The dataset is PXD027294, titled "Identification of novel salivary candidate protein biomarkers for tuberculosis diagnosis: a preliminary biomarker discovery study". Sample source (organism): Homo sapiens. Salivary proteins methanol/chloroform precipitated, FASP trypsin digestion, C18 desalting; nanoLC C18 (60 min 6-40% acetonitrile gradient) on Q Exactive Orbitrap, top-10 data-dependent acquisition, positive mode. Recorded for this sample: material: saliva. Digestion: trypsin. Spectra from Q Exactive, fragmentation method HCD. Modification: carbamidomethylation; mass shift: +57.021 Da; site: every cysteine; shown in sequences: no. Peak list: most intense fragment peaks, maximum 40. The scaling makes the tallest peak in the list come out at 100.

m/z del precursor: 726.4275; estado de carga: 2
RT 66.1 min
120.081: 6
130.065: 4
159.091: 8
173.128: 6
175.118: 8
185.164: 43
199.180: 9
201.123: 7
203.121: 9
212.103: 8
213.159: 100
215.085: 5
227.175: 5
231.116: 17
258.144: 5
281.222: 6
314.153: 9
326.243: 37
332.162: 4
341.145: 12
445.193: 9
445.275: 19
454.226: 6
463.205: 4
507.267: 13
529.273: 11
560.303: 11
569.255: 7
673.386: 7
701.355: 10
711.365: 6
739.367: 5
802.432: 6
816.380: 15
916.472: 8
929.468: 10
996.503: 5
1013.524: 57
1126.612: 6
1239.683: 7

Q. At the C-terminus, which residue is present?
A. Lysine, symbol K.

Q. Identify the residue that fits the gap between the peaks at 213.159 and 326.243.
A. A residue mass of 113.084, that of leucine or isoleucine (L/I), matches the observed gap of 113.084.

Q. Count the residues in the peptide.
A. A total of 13 residues.

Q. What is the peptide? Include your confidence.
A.
1) IVLLPNEIDGLQK (very strong)

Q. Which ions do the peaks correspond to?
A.
y4 445.275
y5 +D 560.303
y6 +I 673.386
y7 +E 802.432
y8 +N 916.472
y9 +P 1013.524
y9^2 507.267
y10 +L 1126.612
y11 +L 1239.683
b2 +IV 213.159
b3 +L 326.243
y2-NH3 258.144
y9-NH3 996.503
a2 185.164
int. LL-CO 199.180
int. PN 212.103
int. LL 227.175
int. PNE 341.145
int. LPNE 454.226
int. PNEID 569.255

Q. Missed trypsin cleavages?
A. The peptide contains none.